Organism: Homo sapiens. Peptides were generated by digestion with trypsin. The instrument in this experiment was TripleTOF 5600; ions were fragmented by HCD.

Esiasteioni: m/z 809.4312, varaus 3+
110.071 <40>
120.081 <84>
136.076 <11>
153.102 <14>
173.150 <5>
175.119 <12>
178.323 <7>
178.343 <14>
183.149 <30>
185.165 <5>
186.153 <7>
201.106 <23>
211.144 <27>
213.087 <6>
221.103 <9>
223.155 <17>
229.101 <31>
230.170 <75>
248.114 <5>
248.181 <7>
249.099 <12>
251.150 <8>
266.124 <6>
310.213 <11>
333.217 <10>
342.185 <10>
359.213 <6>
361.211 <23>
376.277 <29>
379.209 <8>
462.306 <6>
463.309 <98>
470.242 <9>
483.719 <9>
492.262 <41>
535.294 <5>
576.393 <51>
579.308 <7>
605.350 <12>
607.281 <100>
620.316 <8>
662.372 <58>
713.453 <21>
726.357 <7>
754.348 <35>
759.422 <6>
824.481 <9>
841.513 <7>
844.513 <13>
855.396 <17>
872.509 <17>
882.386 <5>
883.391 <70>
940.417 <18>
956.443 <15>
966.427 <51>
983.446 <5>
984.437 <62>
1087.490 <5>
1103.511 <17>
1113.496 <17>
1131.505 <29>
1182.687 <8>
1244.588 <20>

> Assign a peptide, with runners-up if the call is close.
(tmt)-MMDFETFLPMLQHISK(tmt) - 99%

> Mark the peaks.
607.28	b3
463.31	y2
120.08	Imm-F
230.17	tag ion
883.39	b5
984.44	b6
966.43	b6-H2O
576.39	y3
110.07	Imm-H
754.35	b4
229.10	internal PM
183.15	internal LP-CO
1131.51	b7
376.28	y1
211.14	internal LP
361.21	b1
201.11	internal PM-CO
713.45	y4
1244.59	b8
1103.51	a7
855.40	a5
223.16	y2-H2O++
1113.50	b7-H2O
956.44	a6
333.22	a1
342.19	internal LPM
470.24	internal PMLQ
824.48	y5-NH3
379.21	internal LQH
1182.69	y8
251.15	internal HI
726.36	a4
841.51	y5
266.12	internal QH